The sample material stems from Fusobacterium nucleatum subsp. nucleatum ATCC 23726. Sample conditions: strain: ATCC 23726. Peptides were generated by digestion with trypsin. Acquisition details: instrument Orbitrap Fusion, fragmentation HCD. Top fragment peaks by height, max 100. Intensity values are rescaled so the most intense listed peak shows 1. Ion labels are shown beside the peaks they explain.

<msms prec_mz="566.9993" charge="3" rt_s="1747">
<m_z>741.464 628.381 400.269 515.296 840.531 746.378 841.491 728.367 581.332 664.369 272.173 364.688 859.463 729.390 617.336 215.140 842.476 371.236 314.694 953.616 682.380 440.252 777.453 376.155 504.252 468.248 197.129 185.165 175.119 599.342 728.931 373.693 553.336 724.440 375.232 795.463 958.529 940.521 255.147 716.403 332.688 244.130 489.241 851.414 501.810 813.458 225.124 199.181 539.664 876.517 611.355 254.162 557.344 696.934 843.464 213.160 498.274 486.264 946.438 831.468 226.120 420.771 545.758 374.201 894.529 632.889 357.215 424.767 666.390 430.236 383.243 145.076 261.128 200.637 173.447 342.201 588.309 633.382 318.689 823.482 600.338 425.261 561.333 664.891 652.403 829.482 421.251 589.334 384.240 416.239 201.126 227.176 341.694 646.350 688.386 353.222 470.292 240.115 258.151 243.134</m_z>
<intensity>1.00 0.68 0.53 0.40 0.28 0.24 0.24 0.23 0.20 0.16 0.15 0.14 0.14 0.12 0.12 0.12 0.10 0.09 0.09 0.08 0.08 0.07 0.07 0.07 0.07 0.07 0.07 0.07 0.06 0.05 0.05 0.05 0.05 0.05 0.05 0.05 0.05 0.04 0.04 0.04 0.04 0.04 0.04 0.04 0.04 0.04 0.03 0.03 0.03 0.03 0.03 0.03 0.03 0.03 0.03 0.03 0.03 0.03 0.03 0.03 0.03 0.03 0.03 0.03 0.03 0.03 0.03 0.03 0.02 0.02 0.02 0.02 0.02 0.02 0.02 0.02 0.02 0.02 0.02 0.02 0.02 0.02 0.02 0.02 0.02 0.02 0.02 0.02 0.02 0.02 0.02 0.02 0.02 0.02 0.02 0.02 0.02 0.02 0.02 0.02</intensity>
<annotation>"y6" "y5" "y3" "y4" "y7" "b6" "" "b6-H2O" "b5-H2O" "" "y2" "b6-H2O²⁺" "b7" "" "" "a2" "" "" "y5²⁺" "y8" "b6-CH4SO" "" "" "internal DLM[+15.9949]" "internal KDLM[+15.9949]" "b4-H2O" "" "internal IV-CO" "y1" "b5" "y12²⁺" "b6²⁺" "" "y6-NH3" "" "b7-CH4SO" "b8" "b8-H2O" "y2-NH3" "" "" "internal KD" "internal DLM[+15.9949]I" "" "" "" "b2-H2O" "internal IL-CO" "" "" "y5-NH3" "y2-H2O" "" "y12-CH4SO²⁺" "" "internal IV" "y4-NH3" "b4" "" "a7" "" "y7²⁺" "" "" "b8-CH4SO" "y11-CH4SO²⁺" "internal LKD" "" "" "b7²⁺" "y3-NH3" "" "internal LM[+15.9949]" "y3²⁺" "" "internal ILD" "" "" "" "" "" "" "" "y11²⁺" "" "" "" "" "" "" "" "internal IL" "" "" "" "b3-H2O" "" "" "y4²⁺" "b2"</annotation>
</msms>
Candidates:
* ELKDLM[+15.9949]IVILDKPR [near certain]
PTMs: oxidation on M6
Precursor error: +0.6 ppm
Share of listed intensity explained: 74%
Neutral mass: 1697.976 Da